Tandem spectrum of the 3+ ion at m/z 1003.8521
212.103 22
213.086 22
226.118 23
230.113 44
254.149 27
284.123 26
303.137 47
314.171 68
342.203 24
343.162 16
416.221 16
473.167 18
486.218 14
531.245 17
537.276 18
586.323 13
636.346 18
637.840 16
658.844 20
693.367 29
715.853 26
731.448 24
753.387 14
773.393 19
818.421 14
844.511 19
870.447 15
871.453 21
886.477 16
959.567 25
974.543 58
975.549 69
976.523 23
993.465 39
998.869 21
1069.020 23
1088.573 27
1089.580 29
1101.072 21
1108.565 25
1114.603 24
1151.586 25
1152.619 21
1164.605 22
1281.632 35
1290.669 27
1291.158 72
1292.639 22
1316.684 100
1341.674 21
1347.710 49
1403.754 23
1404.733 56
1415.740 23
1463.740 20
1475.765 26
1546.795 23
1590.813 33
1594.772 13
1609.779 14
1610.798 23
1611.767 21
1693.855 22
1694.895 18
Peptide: TQIYSDPLRDLLMFPMEDISISVIGR
Assignment confidence: fairly high
Formula: C134H217N33O41S2
Mass error: -0.2 ppm
Bond coverage: 7 of 25
From protein: Dedicator of cytokinesis protein 11 (Dock11, A2AF47)
Residues: 54-79
Protein's organism: Mus musculus
Fragment matches:
ion	m/z
b2-H2O	212.103
b2-NH3	213.086
b2	230.113
int DLL	342.203
int PMED	473.167
y12(2+)	658.844
y7	731.448
y8	844.511
y9	959.567
y12	1316.684
b12	1415.740
y13	1463.740
b13	1546.795
y14	1594.772
b14	1693.855

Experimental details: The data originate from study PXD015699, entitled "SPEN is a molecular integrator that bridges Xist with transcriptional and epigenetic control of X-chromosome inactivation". The sample was taken from Mus musculus. Conditions of this sample: material: nuclear extract; extract: GFP-trap immunoprecipitate. The proteins were cleaved with trypsin. MS/MS on Q Exactive HF-X, fragmentation by HCD.